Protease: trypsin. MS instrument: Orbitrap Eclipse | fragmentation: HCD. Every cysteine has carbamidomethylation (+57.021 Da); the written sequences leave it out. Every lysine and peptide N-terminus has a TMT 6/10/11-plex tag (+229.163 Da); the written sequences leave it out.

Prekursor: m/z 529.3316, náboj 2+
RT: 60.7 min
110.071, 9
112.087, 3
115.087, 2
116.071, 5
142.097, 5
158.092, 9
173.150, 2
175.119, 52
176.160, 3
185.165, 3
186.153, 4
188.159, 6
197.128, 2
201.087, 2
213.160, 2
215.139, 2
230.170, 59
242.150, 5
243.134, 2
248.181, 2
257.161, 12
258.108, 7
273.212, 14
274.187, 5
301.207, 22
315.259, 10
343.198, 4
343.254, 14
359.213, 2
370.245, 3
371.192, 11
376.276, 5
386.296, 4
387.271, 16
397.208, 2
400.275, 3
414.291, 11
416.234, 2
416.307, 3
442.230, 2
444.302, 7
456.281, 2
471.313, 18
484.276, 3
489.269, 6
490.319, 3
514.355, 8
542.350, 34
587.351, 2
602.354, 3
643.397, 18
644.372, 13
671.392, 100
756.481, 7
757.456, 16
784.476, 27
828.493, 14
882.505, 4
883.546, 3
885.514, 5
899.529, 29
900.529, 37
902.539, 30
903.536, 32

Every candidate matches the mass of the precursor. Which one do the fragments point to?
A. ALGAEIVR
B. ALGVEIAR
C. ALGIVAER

Choose A, ALGAEIVR.

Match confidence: 99%
Identified fragments: 671.392 is b5, 230.170 is cleaved tag, 175.119 is y1, 542.350 is b4, 784.476 is b6, 301.207 is b1, 643.397 is a5, 471.313 is b3, 387.271 is y3, 757.456 is y7, 273.212 is a1, 644.372 is y6, 257.161 is y2-NH3, 414.291 is b2, 371.192 is internal LGAE, 158.092 is y1-NH3, 514.355 is a4, 258.108 is internal GAE, 756.481 is a6, 274.187 is y2, 242.150 is internal LGA, 386.296 is a2, 185.165 is internal IV-CO, 370.245 is y3-NH3, 112.087 is Imm-R-NH3, 883.546 is b7, 587.351 is y5, 201.087 is internal AE, 213.160 is internal IV, 243.134 is internal EI, 215.139 is internal EI-CO